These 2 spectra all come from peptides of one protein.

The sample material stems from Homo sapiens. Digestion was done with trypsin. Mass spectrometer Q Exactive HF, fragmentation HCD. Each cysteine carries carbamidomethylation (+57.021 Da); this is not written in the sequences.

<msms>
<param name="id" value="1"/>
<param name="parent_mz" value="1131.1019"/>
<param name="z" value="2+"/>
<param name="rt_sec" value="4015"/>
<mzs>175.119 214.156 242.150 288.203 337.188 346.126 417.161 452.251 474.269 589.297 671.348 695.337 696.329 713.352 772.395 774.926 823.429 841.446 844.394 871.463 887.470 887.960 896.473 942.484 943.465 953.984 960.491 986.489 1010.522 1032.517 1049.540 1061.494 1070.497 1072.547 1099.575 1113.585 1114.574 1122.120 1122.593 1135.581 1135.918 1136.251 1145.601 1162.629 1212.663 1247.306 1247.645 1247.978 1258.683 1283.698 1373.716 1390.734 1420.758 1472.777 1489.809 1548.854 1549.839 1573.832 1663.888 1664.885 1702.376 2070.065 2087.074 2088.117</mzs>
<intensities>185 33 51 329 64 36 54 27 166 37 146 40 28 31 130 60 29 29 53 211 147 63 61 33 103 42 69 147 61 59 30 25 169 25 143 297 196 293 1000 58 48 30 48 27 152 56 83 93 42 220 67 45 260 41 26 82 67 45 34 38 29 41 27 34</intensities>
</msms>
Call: QIIDQDKHALLDVTPNAVDR
How sure: 0.99
Labelled peaks:
m/z 175.119: y1
m/z 214.156: a2
m/z 242.150: b2
m/z 452.251: b4-H2O
m/z 671.348: y6
m/z 695.337: b6-H2O
m/z 696.329: b6-NH3
m/z 713.352: b6
m/z 772.395: y7
m/z 774.926: y14^2
m/z 823.429: b7-H2O
m/z 841.446: b7
m/z 871.463: y8
m/z 887.470: y16-H2O^2
m/z 887.960: y16-NH3^2
m/z 896.473: y16^2
m/z 953.984: y17^2
m/z 960.491: b8-H2O
m/z 986.489: y9
m/z 1010.522: y18^2
m/z 1032.517: b9-NH3
m/z 1049.540: b9
m/z 1099.575: y10
m/z 1122.593: parent-NH3^2
m/z 1145.601: b10-NH3
m/z 1162.629: b10
m/z 1212.663: y11
m/z 1258.683: b11-NH3
m/z 1283.698: y12
m/z 1373.716: b12-NH3
m/z 1390.734: b12
m/z 1420.758: y13
m/z 1472.777: b13-NH3
m/z 1489.809: b13
m/z 1548.854: y14
m/z 1573.832: b14-NH3
m/z 1663.888: y15
m/z 1664.885: y15 M+1
m/z 2070.065: b19-NH3
m/z 2087.074: b19

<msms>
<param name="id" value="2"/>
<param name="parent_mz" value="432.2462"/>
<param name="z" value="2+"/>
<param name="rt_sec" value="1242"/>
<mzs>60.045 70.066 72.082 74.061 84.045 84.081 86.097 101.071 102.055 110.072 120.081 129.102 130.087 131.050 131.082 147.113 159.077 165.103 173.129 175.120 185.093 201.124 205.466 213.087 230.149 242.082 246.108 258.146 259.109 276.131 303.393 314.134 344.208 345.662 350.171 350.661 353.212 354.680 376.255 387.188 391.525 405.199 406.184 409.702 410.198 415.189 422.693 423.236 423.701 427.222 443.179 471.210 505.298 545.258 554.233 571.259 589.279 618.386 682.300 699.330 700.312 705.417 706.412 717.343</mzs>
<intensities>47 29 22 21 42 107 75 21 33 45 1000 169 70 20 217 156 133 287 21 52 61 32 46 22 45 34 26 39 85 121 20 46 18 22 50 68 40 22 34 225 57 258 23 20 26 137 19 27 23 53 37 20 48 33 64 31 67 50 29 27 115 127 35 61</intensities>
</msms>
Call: SASLETKK
How sure: 0.99
Labelled peaks:
m/z 60.045: a1
m/z 74.061: imm. T
m/z 84.045: imm. E-H2O
m/z 84.081: imm. K-NH3
m/z 86.097: imm. L/I
m/z 102.055: imm. E
m/z 129.102: y1-H2O
m/z 130.087: y1-NH3
m/z 131.082: a2
m/z 147.113: y1
m/z 159.077: b2
m/z 246.108: b3
m/z 344.208: y6-H2O^2
m/z 353.212: y6^2
m/z 376.255: y3
m/z 423.236: parent-H2O^2
m/z 505.298: y4
m/z 589.279: b6
m/z 618.386: y5
m/z 705.417: y6

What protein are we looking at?
Tight junction protein 1 (TJP1, Q07157).